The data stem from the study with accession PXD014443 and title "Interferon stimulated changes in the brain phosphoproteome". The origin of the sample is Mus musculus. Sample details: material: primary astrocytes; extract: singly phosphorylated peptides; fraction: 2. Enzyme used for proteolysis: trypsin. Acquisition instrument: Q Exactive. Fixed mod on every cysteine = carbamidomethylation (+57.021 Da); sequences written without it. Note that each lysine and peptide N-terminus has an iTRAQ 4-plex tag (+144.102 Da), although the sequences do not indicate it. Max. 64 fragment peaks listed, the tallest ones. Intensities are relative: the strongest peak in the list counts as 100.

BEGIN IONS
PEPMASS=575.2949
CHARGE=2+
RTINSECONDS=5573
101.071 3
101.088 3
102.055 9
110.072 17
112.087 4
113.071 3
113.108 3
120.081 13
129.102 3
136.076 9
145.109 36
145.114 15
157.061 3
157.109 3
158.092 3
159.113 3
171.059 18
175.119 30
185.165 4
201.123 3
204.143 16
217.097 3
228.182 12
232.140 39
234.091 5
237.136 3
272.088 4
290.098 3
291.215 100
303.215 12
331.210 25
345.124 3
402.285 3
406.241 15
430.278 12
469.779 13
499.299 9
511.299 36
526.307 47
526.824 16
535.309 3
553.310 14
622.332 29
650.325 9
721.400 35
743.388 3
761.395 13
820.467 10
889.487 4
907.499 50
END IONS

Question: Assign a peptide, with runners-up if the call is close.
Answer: SVVS[+79.9663]FDK, 0.99

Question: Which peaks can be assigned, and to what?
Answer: immonium F at 120.081; intact tag at 145.109; a(1) at 204.143; b(1) at 232.140; y(1) at 291.215; a(2) at 303.215; b(2) at 331.210; a(3) at 402.285; y(2) at 406.241; b(3) at 430.278; b(4)-H3PO4 at 499.299; parent-H3PO4++ at 526.307; y(3) at 553.310; y(4)-H3PO4 at 622.332; y(5)-H3PO4 at 721.400; b(6)-H3PO4 at 761.395; y(6)-H3PO4 at 820.467

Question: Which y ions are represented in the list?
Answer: y1, y2 and y3.

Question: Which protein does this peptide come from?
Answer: Scaffold attachment factor B1 (Safb, D3YXK2), residues 623 to 629.